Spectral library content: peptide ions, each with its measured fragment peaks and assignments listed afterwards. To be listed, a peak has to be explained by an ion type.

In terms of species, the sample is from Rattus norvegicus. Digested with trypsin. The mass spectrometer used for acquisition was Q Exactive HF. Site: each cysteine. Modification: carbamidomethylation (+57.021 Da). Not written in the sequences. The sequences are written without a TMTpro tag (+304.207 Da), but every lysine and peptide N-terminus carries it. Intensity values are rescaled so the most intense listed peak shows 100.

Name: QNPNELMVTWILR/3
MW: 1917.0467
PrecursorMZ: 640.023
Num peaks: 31
159.0917 12 W immonium
175.1189 18 y_1+
184.1080 4 int(NP-CO)
201.1233 4 int(VT)
212.1029 23 int(NP)
271.1748 6 y_2-NH3+
288.1345 7 int(TW)
288.2031 7 y_2+
305.2143 12 intact tag
341.1457 16 int(PNE)
401.2873 9 y_3+
433.2730 33 b_1+
519.3207 9 a_2+
530.2909 4 b_2-NH3+
547.3163 100 b_2+
587.3664 20 y_4+
688.4141 53 y_5+
730.4166 4 a_4+
741.3848 13 b_4-NH3+
758.4113 19 b_4+
787.4811 73 y_6+
859.4574 5 a_5+
870.4275 20 b_5-NH3+
887.4539 71 b_5+
918.5228 88 y_7+
983.5116 11 b_6-NH3+
1000.5393 15 b_6+
1031.6071 37 y_8+
1142.6404 5 y_9-H2O+
1160.6494 19 y_9+
1274.6943 6 y_10+
Confidence: 99%

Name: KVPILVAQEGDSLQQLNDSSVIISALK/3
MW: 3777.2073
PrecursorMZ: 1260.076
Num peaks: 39
305.2143 10 intact tag
451.3199 54 y_1+
564.4041 37 y_2+
635.4413 33 y_3+
722.4734 100 y_4+
737.5171 47 b_1+
808.5905 7 a_2+
835.5566 50 y_5+
836.5859 85 b_2+
948.6415 66 y_6+
1018.7268 13 a_4+
1046.7184 75 b_4+
1134.7426 19 y_8+
1159.8062 76 b_5+
1221.7791 22 y_9+
1329.9117 67 b_7+
1336.8018 17 y_10+
1450.8445 33 y_11+
1457.9702 44 b_8+
1563.9309 17 y_12+
1587.0126 55 b_9+
1644.0341 13 b_10+
1674.9656 8 y_13-NH3+
1691.9850 9 y_13+
1759.0609 65 b_11+
1818.0989 8 a_12+
1828.0796 30 b_12-H2O+
1846.0931 57 b_12+
1931.1797 10 a_13+
1941.1665 34 b_13-H2O+
1959.1788 31 b_13+
2069.2249 7 b_14-H2O+
2087.2358 48 b_14+
2197.2759 11 b_15-H2O+
2215.2952 38 b_15+
2328.3823 14 b_16+
2557.4490 10 b_18+
2713.4993 9 b_20-H2O+
2812.5720 10 b_21-H2O+
Confidence: 99%

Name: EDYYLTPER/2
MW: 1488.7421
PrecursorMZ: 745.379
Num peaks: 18
112.0868 3 R-NH3 immonium
136.0756 6 Y immonium
158.0924 7 y_1-NH3+
175.1189 46 y_1+
287.1352 7 y_2-NH3+
305.2144 9 intact tag
384.1876 10 y_3-NH3+
401.2140 6 y_3+
502.2585 5 y_4+
549.2845 8 b_2+
712.3461 7 b_3+
778.4053 3 y_6+
875.4100 12 b_4+
941.4745 32 y_7+
988.4954 7 b_5+
1056.4978 8 y_8+
1089.5447 4 b_6+
1489.7523 100 p+
Confidence: 99%

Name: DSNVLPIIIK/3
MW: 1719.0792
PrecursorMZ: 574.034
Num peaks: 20
183.1490 30 int(LP-CO)
211.1440 25 int(LP)
305.2143 24 intact tag
324.2281 11 int(LPI)
420.2411 7 b_1+
451.3197 53 y_1+
507.2731 5 b_2+
564.4037 53 y_2+
593.3207 6 a_3+
603.3056 5 b_3-H2O+
621.3160 89 b_3+
677.4879 40 y_3+
692.3892 26 a_4+
720.3844 100 b_4+
790.5716 8 y_4+
805.4750 5 a_5+
833.4680 57 b_5+
887.6238 35 y_5+
930.5212 4 b_6+
1043.6050 4 b_7+
Confidence: 99%